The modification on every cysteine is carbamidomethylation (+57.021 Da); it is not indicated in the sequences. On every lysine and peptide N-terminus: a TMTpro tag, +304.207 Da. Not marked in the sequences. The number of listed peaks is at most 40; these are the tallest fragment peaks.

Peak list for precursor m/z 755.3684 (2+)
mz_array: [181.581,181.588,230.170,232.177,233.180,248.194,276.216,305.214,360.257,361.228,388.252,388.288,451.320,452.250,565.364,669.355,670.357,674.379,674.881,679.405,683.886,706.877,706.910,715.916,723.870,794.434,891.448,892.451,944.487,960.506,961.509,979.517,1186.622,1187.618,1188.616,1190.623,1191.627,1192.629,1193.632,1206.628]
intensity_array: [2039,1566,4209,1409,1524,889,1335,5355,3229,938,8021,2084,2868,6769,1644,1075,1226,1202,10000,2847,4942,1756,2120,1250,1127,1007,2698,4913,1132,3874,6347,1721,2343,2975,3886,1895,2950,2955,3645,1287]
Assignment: M[+15.9949]PS[+79.9663]DNNK
Match confidence: secure
Bond coverage: 5 of 6
Species: Plasmodium falciparum
Neutral mass: 1508.722 Da
Fragment assignments: cleaved tag (305.214), y1 (451.320), b1 (452.250), y2 (565.364), y3 (679.405), y4 (794.434), y6-H3PO4 (960.506)

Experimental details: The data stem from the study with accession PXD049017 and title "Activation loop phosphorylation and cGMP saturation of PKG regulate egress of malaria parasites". Source organism: Plasmodium falciparum 3D7. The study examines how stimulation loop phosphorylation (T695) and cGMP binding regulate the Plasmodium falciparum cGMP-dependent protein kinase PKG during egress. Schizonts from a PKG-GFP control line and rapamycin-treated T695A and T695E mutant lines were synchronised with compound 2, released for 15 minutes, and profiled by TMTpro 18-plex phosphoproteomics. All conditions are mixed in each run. Experimental condition: strain: 3D7; material: schizonts; treatment: compound 2 for 2 h then washout for 15 min; extract: phosphopeptides (SMOAC TiO2 and Fe-NTA), high pH reversed-phase fraction; tmt mix: PKG-GFP control, pkg T695A and pkg T695E lines (rapamycin treated), 3 biological x 2 technical replicates; fraction: 4. Peptides were produced with trypsin as the protease. Tandem mass spectra were obtained on Orbitrap Eclipse by means of HCD fragmentation.